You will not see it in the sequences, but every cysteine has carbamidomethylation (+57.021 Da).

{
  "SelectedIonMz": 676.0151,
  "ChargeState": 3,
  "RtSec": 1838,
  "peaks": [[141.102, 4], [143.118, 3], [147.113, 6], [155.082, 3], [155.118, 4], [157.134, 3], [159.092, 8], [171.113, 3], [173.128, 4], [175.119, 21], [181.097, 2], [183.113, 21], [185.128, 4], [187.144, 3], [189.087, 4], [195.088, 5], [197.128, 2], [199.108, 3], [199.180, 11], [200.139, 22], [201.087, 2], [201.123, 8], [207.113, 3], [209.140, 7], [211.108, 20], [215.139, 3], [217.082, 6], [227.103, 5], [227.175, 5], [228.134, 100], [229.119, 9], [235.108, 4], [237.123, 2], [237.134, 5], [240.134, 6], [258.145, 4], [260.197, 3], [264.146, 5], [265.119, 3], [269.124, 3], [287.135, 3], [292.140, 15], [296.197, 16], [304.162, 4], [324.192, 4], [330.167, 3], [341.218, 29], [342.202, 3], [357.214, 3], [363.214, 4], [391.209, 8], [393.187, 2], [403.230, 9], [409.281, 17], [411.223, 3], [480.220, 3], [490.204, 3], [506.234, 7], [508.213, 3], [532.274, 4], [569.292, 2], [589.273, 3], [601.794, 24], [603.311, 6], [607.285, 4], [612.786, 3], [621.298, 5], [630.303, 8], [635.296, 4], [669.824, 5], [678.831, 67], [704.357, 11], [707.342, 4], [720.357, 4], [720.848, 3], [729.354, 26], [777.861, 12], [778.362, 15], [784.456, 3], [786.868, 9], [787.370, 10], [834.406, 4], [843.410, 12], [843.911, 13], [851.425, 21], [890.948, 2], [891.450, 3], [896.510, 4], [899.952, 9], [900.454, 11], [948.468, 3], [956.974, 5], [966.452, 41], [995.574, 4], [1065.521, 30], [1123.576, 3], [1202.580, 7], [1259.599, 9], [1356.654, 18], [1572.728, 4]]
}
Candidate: LNIIDTPGHVDFTAEVER
Assignment confidence: low
Alternative assignments: INLIDTPGHVDFTAEVER - low
Peak annotations (top candidate): 155.082 is int(PG); 171.113 is int(TP-28); 175.119 is y1; 181.097 is int(TP-18); 189.087 is int(DT-28); 195.088 is int(GH); 199.108 is int(TP); 199.180 is int(II-28); 200.139 is a2; 201.087 is int(AE); 201.123 is int(ID-28); 209.140 is int(HV-28); 211.108 is b2-17; 217.082 is int(DT); 227.175 is int(II); 228.134 is b2; 229.119 is int(ID); 237.134 is int(HV); 287.135 is y2-17; 292.140 is int(PGH); 304.162 is y2; 324.192 is b3-17; 330.167 is int(IDT); 341.218 is b3; 342.202 is int(IID); 391.209 is int(PGHV); 393.187 is int(TPGH); 403.230 is y3; 506.234 is int(PGHVD); 532.274 is y4; 601.794 is y10(2+); 603.311 is y5; 621.298 is y11-18(2+); 630.303 is y11(2+); 669.824 is y12-18(2+); 678.831 is y12(2+); 704.357 is y6; 720.848 is y13-17(2+); 729.354 is y13(2+); 777.861 is y14-18(2+); 778.362 is y14-17(2+); 786.868 is y14(2+); 787.370 is y14(2+) iso1; 834.406 is y7-17; 843.410 is y15(2+); 843.911 is y15(2+) iso1; 851.425 is y7; 890.948 is y16-18(2+); 891.450 is y16-18(2+) iso1; 899.952 is y16(2+); 900.454 is y16(2+) iso1; 948.468 is y17-17(2+); 956.974 is y17(2+); 966.452 is y8; 1065.521 is y9; 1202.580 is y10; 1259.599 is y11; 1356.654 is y12; 1572.728 is y14

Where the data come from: Proteolysis: trypsin. The peptide ions were fragmented by HCD; the mass spectrometer was Q Exactive.